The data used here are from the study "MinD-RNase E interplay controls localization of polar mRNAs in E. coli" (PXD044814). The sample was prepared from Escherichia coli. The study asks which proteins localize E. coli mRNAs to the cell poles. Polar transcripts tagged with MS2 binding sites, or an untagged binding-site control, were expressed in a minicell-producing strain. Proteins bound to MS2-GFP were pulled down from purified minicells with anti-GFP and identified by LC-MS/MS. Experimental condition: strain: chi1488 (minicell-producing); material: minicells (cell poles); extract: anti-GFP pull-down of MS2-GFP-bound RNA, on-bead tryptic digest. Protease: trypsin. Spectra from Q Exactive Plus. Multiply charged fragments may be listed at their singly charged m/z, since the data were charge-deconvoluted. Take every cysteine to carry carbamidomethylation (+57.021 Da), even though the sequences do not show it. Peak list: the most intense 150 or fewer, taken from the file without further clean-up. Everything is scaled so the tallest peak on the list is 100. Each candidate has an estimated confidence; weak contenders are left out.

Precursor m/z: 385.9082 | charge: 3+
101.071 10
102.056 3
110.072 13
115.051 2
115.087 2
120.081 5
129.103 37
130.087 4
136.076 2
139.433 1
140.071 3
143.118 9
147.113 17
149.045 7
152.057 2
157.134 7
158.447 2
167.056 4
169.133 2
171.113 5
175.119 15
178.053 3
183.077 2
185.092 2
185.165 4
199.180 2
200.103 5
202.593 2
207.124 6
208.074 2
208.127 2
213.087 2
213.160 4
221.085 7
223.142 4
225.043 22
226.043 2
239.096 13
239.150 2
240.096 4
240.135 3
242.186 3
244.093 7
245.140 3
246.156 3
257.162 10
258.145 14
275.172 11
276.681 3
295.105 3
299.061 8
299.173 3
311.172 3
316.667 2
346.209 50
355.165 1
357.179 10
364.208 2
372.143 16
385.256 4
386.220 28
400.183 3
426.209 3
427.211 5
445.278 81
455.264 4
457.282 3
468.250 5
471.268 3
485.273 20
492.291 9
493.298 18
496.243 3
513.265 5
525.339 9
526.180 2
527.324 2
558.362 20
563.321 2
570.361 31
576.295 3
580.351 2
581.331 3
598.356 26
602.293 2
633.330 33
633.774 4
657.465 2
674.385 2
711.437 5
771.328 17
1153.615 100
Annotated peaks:
mz,ion
445.278,y4
346.209,y3
129.103,y1-H2O
570.361,a5
598.356,b5
485.273,b4
558.362,y5
147.113,y1
258.145,y2-NH3
275.172,y2
257.162,y2-H2O
101.071,Q immonium
357.179,int(NEL)
711.437,b6
468.250,b4-NH3
223.142,y4(2+)
130.087,y1-NH3
102.056,E immonium
581.331,b5-NH3
299.173,int(VAQ)
242.186,b2
580.351,b5-H2O
Match: LKNELIVAQK - 0.99
Modifications: none
Formula: C52H94N14O15
Calculated mass: 1154.7023 Da
Mass error: +0.4 ppm
Intensity explained: 43%
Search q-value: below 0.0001
Species: Escherichia coli
Observed mass: 1154.703 Da
Order not shown by the fragments: L1-K2, N3-E4